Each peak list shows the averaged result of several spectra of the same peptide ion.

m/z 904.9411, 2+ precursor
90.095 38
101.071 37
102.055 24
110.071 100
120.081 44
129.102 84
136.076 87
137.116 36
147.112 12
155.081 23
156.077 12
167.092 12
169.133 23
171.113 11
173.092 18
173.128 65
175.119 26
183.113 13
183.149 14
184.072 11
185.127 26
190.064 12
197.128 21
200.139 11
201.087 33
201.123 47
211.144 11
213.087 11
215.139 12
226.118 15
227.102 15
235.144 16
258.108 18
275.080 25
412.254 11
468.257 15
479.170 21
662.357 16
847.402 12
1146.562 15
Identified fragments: 110.071 is immonium H, 129.102 is y1-H2O, 120.081 is immonium F, 275.080 is b3, 102.055 is immonium E, 479.170 is b5, 468.257 is y4, 147.112 is y1, 190.064 is a2
ID: NCGFGLIAHIEGEPSHK
Match probability: 90%
Modified residues: none; Chemical formula: C79H121N23O24S; Calculated monoisotopic mass: 1807.8676 Da; Protein match: Glutamate synthase [NADPH] large chain (gltB, P09831); Residues whose order the peaks leave open: N1-G3, F4-G5, L6-E13, P14-H16

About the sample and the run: The sample analysed here came from Escherichia coli. The technique used to fragment the peptides was HCD.